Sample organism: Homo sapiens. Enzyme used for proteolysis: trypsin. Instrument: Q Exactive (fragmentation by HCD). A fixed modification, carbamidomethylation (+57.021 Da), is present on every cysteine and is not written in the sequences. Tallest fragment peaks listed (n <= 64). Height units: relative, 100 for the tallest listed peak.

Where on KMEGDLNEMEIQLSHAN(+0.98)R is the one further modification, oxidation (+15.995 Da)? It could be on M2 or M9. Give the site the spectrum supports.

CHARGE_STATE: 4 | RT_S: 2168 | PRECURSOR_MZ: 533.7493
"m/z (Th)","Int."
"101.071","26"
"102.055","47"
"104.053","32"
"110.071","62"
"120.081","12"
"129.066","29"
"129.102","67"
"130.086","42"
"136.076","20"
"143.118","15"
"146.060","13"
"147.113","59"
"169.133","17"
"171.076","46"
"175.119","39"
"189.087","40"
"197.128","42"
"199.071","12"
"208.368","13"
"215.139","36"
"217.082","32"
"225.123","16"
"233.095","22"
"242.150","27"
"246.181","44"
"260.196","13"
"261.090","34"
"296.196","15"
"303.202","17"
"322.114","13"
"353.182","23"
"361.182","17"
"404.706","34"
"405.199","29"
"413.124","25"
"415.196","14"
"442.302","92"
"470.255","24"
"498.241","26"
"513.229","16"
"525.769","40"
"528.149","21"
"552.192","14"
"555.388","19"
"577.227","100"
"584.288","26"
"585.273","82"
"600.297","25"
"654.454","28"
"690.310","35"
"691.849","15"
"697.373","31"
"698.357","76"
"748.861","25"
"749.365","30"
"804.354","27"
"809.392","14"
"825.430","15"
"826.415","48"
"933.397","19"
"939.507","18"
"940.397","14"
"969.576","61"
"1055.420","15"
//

The site is M2, and the peptide is written KM(+15.99)EGDLNEMEIQLSHAN(+0.98)R. For b5 at 577.227, b6 at 690.310 and b7 at 804.354, M2 gives a match and placement on M9 gives none.

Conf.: firm, 98%
Explained peaks:
  101.07 immonium Q
  102.06 immonium E
  104.05 immonium M
  110.07 immonium H
  175.12 y1
  361.18 y3
  404.71 y7-H2O^2
  405.20 y7-NH3^2
  470.26 y8^2
  498.24 y4
  513.23 b5-CH4SO
  525.77 y9-H2O^2
  577.23 b5
  585.27 y5
  600.30 y10^2
  690.31 b6
  698.36 y6
  804.35 b7
  809.39 y7-NH3
  826.42 y7
  933.40 b8
  939.51 y8